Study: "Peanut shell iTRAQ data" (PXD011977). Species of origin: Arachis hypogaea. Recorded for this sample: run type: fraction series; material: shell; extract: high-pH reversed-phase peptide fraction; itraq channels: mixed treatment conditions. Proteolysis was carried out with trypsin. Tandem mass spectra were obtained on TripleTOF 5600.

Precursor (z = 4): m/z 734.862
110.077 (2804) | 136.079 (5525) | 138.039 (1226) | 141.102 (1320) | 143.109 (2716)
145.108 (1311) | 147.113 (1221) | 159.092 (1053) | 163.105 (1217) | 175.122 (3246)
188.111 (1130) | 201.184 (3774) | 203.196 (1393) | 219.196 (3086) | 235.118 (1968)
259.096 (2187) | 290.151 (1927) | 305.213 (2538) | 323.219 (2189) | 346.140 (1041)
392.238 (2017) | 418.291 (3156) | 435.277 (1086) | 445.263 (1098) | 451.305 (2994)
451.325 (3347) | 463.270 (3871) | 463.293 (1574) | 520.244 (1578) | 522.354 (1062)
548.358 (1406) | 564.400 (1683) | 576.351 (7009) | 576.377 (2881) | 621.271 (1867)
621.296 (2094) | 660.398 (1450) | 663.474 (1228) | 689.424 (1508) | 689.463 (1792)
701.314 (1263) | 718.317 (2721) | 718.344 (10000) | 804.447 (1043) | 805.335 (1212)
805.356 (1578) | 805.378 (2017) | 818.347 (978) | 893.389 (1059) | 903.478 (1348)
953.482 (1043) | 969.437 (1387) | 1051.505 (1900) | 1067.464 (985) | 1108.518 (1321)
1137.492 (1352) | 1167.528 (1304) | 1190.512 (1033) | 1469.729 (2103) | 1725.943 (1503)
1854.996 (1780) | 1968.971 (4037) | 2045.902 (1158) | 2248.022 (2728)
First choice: [+304.2054]-SALLNSFISRPYAENYSPTTEDR via the M+1 peak - 30%; or [+304.2054]-SALLN[+0.9840]SFISRPYAENYSPTTEDR - 30%; or [+304.2054]-SALLNSFISRPYAEN[+0.9840]YSPTTEDR - 15%
Observed mass: 2935.419 Da (M+1 peak)
Ions assigned (top candidate):
mz,ion
136.079,immonium Y
175.122,y1
290.151,y2
392.238,b1
463.293,b2
520.244,y4
576.377,b3
621.296,y5
689.463,b4
701.314,y6-NH3
718.344,y6
805.378,y7